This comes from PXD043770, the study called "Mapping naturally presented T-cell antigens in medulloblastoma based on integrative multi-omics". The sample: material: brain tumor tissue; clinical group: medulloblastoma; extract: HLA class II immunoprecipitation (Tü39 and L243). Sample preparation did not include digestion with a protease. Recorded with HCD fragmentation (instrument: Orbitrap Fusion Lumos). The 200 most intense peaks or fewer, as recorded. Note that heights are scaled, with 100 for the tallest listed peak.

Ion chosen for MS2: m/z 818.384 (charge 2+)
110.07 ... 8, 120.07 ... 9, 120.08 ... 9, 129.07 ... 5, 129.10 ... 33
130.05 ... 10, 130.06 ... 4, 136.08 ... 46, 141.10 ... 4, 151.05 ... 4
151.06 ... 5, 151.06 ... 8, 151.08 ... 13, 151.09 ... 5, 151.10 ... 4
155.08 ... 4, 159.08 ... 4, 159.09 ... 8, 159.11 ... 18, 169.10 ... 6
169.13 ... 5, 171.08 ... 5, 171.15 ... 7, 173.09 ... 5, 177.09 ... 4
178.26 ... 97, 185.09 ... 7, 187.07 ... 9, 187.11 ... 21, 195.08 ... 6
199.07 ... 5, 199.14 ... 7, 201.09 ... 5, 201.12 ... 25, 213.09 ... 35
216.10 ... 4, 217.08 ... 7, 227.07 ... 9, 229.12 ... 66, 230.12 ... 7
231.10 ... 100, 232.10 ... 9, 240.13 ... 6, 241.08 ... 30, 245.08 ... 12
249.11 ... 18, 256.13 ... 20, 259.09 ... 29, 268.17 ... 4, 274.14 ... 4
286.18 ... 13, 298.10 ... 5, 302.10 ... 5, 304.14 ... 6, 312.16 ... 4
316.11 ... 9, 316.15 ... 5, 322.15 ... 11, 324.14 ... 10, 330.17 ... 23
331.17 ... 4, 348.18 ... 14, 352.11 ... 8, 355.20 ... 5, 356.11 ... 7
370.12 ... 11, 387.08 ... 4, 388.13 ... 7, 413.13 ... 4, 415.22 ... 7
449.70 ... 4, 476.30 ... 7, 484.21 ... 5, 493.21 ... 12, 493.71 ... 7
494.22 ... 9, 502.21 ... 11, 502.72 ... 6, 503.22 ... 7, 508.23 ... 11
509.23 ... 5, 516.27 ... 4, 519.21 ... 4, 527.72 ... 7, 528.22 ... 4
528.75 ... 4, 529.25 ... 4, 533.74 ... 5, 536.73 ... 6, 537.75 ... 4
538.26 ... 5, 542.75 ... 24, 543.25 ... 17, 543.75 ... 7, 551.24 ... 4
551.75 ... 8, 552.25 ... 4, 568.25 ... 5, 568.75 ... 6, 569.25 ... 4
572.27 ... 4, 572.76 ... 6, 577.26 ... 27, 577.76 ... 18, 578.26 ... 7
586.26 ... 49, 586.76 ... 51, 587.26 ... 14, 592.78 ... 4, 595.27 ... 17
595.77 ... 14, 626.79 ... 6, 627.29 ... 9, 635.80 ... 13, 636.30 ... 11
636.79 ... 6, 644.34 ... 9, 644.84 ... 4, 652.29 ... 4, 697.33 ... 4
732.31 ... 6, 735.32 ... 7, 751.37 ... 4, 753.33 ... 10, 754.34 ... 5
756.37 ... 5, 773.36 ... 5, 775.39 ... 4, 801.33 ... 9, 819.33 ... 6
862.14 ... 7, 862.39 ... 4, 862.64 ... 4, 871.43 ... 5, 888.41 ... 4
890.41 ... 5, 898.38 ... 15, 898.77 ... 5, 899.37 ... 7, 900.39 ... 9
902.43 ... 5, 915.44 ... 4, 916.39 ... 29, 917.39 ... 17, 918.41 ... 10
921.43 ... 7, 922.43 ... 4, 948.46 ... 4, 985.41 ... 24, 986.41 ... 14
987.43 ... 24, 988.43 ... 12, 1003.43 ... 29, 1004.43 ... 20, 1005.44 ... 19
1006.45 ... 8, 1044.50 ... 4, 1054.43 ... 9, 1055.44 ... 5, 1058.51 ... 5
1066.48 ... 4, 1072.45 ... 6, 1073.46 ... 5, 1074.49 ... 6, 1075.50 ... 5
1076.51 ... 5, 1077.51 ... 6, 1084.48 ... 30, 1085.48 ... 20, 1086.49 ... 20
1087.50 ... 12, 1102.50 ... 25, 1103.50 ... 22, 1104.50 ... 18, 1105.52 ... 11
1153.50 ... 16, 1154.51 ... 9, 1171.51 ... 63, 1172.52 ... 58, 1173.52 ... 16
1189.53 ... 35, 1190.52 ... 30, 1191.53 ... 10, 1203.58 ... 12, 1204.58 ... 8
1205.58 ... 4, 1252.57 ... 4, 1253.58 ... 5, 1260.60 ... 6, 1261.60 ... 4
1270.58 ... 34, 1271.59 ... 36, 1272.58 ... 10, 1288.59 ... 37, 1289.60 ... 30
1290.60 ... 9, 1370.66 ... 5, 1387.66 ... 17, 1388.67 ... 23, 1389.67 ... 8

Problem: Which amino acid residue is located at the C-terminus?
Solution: It is threonine (T).

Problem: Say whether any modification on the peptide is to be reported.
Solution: No, nothing to report.

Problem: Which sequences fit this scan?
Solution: SPHWGSTYSVSVVET
Probability correct: 99%

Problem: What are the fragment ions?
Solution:
mz,ion
231.10,y2-H2O+
229.12,internal-VE
1171.51,b11-H2O+
1172.52,b11-H2O+ 13C
586.76,b11-H2O++ 13C
586.26,b11-H2O++
136.08,imm Y
1288.59,b12+
1271.59,b12-H2O+ 13C
1189.53,b11+
1270.58,b12-H2O+
1190.52,b11+ 13C
1289.60,b12+ 13C
1084.48,b10-H2O+
1003.43,b9+
916.39,b8+
201.12,internal-VE-CO
1102.50,b10+
985.41,b9-H2O+
542.75,b10-H2O++
330.17,y3-H2O+
1388.67,b13+ 13C
1103.50,b10+ 13C
187.11,internal-SV
1086.49,b10-H2O+ 13C2
256.13,internal-SVS-H2O
1004.43,b9+ 13C
1085.48,b10-H2O+ 13C
1005.44,b9+ 13C2
249.11,y2+
1104.50,b10+ 13C2
159.11,internal-SV-CO
595.27,b11++
917.39,b8+ 13C
543.25,b10-H2O++ 13C
1387.66,b13+
1173.52,b11-H2O+ 13C2
898.38,b8-H2O+
348.18,y3+
595.77,b11++ 13C
986.41,b9-H2O+ 13C
587.26,b11-H2O++ 13C2
635.80,b12-H2O++
286.18,internal-VSV
1087.50,b10-H2O+ 13C3
493.21,b9-H2O++
322.15,b3+
508.23,b4+
636.30,b12-H2O++ 13C
502.21,b9++
1191.53,b11+ 13C2
753.33,b7+
1272.58,b12-H2O+ 13C2
324.14,internal-HW
1290.60,b12+ 13C2
120.07,y1+
232.10,y2-H2O+ 13C
551.75,b10++
159.09,imm W
1006.45,b9+ 13C3
1389.67,b13+ 13C2
110.07,imm H
199.14,internal-VV
503.22,b9++ 13C2
543.75,b10-H2O++ 13C2
493.71,b9-H2O++ 13C
230.12,internal-VE 13C
171.15,internal-VV-CO
185.09,b2+
415.22,internal-SVVE
735.32,b7-H2O+
502.72,b9++ 13C
636.79,b12-H2O++ 13C2
304.14,b3-H2O+
1074.49,a10+
169.10,internal-SV-H2O
1260.60,a12+
1077.51,a10+ 13C3
1076.51,a10+ 13C2
509.23,b4+ 13C
1075.50,a10+ 13C
754.34,b7+ 13C
268.17,internal-VSV-H2O
449.70,b8-H2O++
1261.60,a12+ 13C
274.14,internal-SVS
652.29,b6+
331.17,y3-H2O+ 13C
552.25,b10++ 13C
516.27,y5-H2O+

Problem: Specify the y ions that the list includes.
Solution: y1, y2 and y3.

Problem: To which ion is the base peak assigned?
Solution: The m/z 231.10 peak is y2-H2O+, meaning the last 2 residues (ET), charge 1+ after loss of water.

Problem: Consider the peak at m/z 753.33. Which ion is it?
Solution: Peak m/z 753.33 -> b7+: the first 7 residues (SPHWGST), charge 1+.